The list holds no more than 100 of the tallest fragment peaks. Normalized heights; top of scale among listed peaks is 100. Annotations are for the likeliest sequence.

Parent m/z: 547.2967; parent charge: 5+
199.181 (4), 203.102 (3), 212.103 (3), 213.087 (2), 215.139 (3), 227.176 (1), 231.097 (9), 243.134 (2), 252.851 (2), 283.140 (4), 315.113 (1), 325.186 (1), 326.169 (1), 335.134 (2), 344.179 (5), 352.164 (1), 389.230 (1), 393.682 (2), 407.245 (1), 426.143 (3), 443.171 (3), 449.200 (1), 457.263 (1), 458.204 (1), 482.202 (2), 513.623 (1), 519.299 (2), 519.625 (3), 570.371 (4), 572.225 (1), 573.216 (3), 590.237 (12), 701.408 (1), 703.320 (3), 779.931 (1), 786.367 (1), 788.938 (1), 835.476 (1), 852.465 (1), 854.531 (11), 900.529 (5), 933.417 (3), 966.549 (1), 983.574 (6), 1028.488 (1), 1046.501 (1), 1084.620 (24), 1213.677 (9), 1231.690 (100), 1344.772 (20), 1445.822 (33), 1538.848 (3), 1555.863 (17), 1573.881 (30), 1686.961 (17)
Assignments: y_4 at 570.371; y_6 +QR at 854.531; y_7 +E at 983.574; y_8 +T at 1084.620; y_9 +F at 1231.690; y_10 +I at 1344.772; y_11 +T at 1445.822; y_12 +Q at 1573.881; y_13 +I at 1686.961; y_14²⁺ +L at 900.529; b_3 +QGP at 283.140; b_4 +C(cam) at 443.171; b_5 +F at 590.237; b_6 +L at 703.320; b_8 +TE at 933.417; b_9 +L at 1046.501; y_7-NH3 at 966.549; y_9-H2O at 1213.677; y_12-H2O at 1555.863; y_13-NH3²⁺ at 835.476; b_4-NH3 at 426.143; b_5-H2O at 572.225; b_5-NH3 at 573.216; b_9-H2O at 1028.488; internal-LI-CO at 199.181; internal-TE-CO at 203.102; internal-TE-H2O at 213.087; internal-LT at 215.139; internal-LI at 227.176; internal-TE at 231.097; internal-EL at 243.134; internal-GPC(cam) at 315.113; internal-LTE-H2O at 326.169; internal-LTE at 344.179; internal-LTEL at 457.263
Matches: {"QGPC(cam)FLTELIQTIFTEQRPK(cam)IR": "moderate"}

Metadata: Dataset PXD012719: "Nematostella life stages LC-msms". organism=Nematostella vectensis. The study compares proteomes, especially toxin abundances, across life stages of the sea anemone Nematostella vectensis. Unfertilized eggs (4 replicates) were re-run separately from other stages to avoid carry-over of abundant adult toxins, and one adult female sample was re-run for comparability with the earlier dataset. The proteins underwent trypsin digestion. The measurements were made on Q Exactive. Fragment peaks have been charge-reduced to 1+ wherever their charge could be determined.